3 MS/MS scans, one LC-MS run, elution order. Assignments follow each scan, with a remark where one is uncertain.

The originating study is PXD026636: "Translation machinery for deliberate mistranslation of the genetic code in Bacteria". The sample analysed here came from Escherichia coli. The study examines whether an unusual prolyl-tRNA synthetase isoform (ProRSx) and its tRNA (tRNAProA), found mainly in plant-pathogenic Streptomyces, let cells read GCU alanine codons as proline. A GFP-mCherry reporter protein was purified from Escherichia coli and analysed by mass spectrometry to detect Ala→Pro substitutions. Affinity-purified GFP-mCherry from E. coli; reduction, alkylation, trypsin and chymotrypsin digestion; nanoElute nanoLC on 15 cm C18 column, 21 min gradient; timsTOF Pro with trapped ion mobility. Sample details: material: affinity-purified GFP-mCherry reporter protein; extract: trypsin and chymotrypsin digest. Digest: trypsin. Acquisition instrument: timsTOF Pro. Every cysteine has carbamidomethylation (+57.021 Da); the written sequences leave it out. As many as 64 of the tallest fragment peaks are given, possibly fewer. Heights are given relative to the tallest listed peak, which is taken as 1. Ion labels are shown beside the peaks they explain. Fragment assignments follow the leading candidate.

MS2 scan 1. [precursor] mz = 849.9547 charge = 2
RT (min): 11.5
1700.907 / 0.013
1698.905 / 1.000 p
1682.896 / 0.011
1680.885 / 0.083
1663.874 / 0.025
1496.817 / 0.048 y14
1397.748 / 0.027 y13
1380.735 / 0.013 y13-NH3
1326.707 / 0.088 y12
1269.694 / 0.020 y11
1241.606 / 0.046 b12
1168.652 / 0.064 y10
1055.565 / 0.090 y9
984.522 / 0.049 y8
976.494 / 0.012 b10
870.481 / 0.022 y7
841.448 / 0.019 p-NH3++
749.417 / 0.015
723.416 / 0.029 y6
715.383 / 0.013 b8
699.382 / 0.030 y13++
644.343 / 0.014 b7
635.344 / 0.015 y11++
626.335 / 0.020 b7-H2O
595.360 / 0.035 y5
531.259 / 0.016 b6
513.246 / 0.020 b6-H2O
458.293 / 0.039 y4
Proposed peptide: AMVAGTLANFQHPTLK
Posterior probability: 99%
Theoretical neutral mass: 1697.8923 Da
Backbone bonds with an ion: 11 of 15
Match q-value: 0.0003

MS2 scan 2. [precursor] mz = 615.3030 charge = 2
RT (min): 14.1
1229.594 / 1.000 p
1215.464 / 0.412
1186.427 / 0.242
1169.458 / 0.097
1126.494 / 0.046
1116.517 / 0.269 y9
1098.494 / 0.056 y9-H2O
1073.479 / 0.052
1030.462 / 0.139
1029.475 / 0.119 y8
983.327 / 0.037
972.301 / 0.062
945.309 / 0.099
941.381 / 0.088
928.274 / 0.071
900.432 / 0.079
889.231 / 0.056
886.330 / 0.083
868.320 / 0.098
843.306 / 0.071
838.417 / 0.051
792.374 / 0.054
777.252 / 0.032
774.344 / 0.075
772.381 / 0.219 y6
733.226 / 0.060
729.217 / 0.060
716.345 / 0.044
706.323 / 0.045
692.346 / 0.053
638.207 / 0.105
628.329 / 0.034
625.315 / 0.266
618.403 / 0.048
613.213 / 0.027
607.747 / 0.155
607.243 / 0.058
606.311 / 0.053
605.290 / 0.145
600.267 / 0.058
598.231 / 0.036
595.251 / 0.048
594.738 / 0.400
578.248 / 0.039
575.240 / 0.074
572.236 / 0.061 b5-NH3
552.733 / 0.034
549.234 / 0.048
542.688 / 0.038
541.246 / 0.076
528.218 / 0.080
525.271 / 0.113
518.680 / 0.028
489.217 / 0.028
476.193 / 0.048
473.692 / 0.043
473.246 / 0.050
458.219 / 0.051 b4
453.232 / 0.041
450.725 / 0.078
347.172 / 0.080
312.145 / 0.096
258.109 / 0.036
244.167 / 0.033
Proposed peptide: ISQEMM(+15.99)ALYK
Posterior probability: 60%
Not ruled out: ISQEM(+15.99)MALYK (30%)
The peaks do not settle the modification site.

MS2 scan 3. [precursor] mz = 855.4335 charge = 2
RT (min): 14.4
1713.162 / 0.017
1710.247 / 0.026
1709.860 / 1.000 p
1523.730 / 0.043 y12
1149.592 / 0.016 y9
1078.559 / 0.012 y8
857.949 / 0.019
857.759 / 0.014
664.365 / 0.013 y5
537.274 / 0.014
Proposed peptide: SVTSWADLWKPEYK
Posterior probability: 90%
Theoretical neutral mass: 1708.8461 Da
Backbone bonds with an ion: 4 of 13
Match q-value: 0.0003